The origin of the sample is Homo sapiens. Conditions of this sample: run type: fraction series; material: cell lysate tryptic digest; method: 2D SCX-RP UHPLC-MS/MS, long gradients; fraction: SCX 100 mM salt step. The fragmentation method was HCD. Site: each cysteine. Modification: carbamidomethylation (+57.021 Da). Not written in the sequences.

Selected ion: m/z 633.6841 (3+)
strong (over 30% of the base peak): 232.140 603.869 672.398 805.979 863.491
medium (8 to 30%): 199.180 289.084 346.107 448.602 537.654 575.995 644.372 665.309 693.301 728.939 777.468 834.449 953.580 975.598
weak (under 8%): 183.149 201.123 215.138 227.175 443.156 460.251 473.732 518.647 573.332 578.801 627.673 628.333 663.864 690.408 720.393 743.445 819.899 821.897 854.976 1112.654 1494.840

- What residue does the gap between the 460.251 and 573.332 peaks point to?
  The observed gap, 113.081, agrees with the residue mass of leucine or isoleucine (L/I), 113.084.

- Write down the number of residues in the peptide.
  The peptide is 17 residues long.

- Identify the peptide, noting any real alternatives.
  * (carb)-MNGPLHPRPLVALLDGR | confident, 99%

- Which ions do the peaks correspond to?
  * 199.180 = int. LL-CO
* 227.175 = int. LL
* 232.140 = y_2
* 460.251 = y_4
* 473.732 = b_8^2
* 518.647 = y_14^3
* 537.654 = y_15^3
* 573.332 = y_5
* 578.801 = b_10^2
* 603.869 = y_11^2
* 627.673 = parent-H2O^3
* 628.333 = b_11^2
* 644.372 = y_6
* 663.864 = b_12^2
* 672.398 = y_12^2
* 693.301 = b_6
* 720.393 = b_13^2
* 728.939 = y_13^2
* 743.445 = y_7
* 777.468 = y_14^2
* 805.979 = y_15^2
* 834.449 = b_15^2
* 953.580 = y_9